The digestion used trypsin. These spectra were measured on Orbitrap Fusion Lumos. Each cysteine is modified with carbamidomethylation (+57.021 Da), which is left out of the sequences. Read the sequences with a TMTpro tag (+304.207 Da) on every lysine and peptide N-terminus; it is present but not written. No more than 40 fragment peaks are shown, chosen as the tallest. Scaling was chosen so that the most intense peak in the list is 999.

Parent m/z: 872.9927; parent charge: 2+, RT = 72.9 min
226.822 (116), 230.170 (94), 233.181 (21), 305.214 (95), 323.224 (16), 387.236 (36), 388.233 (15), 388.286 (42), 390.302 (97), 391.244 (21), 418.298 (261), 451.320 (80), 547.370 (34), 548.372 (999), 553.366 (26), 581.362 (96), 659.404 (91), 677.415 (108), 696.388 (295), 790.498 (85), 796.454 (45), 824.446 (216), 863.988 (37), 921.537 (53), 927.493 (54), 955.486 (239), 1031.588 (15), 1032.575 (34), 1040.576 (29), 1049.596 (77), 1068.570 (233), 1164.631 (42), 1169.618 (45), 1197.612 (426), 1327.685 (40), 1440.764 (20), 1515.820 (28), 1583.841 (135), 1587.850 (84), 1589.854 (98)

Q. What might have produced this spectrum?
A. LYDQMLEPK, almost certain

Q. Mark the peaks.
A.
- 548.372: y2
- 1197.612: b7
- 696.388: b3
- 418.298: b1
- 955.486: b5
- 1068.570: b6
- 824.446: b4
- 677.415: y3
- 390.302: a1
- 581.362: b2
- 305.214: cleaved tag
- 659.404: y3-H2O
- 790.498: y4
- 451.320: y1
- 1049.596: y6
- 927.493: a5
- 921.537: y5
- 1169.618: a7
- 796.454: a4
- 1164.631: y7
- 1327.685: y8
- 863.988: p-H2O^2+
- 387.236: y4-NH3^2+
- 1032.575: y6-NH3
- 1040.576: a6
- 553.366: a2
- 1031.588: y6-H2O

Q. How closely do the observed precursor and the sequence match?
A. Since the calculated m/z is 872.9936, the error works out to -1.0 ppm.

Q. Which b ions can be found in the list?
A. b1, b2, b3, b4, b5, b6 and b7.